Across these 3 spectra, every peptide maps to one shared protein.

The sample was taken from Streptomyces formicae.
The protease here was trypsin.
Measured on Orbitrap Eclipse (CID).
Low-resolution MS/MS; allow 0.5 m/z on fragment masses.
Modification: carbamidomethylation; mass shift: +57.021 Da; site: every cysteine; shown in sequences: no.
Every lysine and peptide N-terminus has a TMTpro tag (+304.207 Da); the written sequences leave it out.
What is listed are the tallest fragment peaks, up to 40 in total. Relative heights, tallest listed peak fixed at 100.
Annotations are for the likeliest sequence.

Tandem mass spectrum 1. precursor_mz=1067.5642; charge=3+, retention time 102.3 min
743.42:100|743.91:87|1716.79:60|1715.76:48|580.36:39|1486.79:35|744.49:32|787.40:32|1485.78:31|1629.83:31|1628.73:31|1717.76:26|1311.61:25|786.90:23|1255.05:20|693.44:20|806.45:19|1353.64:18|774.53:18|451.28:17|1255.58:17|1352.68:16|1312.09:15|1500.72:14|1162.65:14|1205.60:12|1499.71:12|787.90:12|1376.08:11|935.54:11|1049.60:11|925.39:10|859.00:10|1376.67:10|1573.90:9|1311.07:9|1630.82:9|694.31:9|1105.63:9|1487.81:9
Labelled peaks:
y1 451.28
y2 580.36
y3 693.44
y4 806.45
y5 935.54
y7 1105.63
y8 1162.65
y11 1485.78
y11^2+ 743.42
y12^2+ 787.40
y14^2+ 925.39
b5 774.53
b10 1205.60
b11 1352.68
b12 1499.71
b13 1628.73
b14 1715.76
b22^2+ 1255.05
b23^2+ 1311.61
b24^2+ 1376.08
y3 13C 694.31
y11 13C 1486.79
b13 13C 1629.83
b14 13C 1716.79
Candidates, best first:
1. LVSGLSDGGDFFESPPEGGLELLEK | almost certain

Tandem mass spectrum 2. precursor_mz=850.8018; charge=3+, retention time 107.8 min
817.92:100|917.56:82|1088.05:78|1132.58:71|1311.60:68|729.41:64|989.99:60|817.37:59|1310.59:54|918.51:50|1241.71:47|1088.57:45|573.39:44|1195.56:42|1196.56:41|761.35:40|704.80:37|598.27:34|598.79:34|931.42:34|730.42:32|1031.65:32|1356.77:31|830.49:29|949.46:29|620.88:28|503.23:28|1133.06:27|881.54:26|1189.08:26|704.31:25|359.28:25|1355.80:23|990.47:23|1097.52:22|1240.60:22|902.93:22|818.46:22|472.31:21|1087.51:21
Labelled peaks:
y3 359.28
y4 472.31
y5 573.39
y7 729.41
y8 830.49
y9 917.56
y12 1240.60
y12^2+ 620.88
y13 1355.80
y16^2+ 881.54
y21^2+ 1088.05
b7 949.46
b9 1195.56
b10 1310.59
b11^2+ 704.80
b12^2+ 761.35
b13^2+ 817.92
b17^2+ 989.99
b20^2+ 1132.58
b21^2+ 1189.08
b15-18^2+ or b15-17^2+ 902.93
b7-18 or b16-18^2+ 931.42
y7 13C 730.42
y9 13C 918.51
Candidates, best first:
1. AVGDAACFVDPLLSTGVTLALR | almost certain

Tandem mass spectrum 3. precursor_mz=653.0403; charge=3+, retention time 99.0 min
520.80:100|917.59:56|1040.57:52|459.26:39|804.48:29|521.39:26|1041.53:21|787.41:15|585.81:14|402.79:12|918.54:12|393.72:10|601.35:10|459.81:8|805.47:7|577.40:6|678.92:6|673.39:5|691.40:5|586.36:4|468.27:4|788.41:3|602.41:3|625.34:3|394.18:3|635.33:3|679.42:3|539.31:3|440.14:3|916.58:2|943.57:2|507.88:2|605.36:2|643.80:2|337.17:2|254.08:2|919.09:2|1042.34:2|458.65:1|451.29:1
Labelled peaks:
y5 601.35
y6 787.41
y6^2+ 394.18
y8 943.57
y9 1040.57
y9^2+ 520.80
b4 691.40
b5 804.48
b5^2+ 402.79
b6 917.59
b6^2+ 459.26
b7^2+ 507.88
b9^2+ 585.81
b10^2+ 678.92
b4-18 673.39
y5 13C 602.41
y6 13C 788.41
b5 13C 805.47
b6 13C 918.54
y9 13C 1041.53
Candidates, best first:
1. IGESLIPGVWPTLDR | almost certain

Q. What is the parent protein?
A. FAD-binding protein (KY5_6674, A0A291QJE3).

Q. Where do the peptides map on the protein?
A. IGESLIPGVWPTLDR (46-60), AVGDAACFVDPLLSTGVTLALR (292-313), LVSGLSDGGDFFESPPEGGLELLEK (390-414).

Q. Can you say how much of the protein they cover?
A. 62 of its 430 residues (14%).